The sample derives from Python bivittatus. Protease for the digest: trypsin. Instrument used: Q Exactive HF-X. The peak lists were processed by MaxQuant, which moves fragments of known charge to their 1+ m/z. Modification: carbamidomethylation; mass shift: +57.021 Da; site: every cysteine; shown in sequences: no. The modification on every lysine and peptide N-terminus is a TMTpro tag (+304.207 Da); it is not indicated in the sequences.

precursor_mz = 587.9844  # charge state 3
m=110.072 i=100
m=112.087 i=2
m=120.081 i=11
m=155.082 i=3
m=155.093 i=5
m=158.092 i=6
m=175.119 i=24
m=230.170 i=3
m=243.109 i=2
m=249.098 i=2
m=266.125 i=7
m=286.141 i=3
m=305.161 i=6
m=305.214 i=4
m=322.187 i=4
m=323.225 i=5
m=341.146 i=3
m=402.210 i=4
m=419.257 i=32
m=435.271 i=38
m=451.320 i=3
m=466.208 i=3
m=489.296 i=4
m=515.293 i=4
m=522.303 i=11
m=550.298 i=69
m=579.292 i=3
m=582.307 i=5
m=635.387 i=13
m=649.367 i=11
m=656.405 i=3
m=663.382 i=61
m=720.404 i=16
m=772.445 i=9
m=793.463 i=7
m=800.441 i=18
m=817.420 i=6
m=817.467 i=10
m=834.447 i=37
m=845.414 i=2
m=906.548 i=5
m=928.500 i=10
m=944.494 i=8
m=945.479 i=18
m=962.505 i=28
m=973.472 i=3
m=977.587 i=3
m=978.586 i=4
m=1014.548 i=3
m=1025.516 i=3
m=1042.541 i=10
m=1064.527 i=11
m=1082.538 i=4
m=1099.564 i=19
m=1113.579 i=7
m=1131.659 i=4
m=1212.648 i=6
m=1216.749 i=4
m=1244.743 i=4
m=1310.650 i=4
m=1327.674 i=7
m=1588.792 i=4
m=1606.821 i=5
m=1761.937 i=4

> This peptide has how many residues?
Its length is 12 residues.

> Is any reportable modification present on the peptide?
None.

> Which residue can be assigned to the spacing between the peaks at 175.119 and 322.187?
With a residue mass of 147.068, phenylalanine (F) matches the gap of 147.068.

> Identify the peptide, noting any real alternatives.
NMLHQNAVDLFR (99%)

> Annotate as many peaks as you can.
immonium H	110.072
immonium R-NH3	112.087
immonium F	120.081
y1-NH3	158.092
y1	175.119
internal QN	243.109
internal HQ	266.125
internal AVD	286.141
y2-NH3	305.161
tag ion	305.214
y2	322.187
b1	419.257
y3	435.271
a2	522.303
b2	550.298
precursor-NH3+++	582.307
a3	635.387
y5	649.367
b3	663.382
y6	720.404
a4	772.445
b4	800.441
y7-NH3	817.420
y7	834.447
b5	928.500
y8-H2O	944.494
y8-NH3	945.479
y8	962.505
a6	1014.548
b6-NH3	1025.516
b6	1042.541
y9-NH3	1082.538
y9	1099.564
b7	1113.579
b8	1212.648
b9-NH3	1310.650
b9	1327.674
precursor	1761.937

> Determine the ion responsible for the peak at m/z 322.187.
m/z 322.187 is due to y2, that is, the last 2 residues (FR), charge 1+.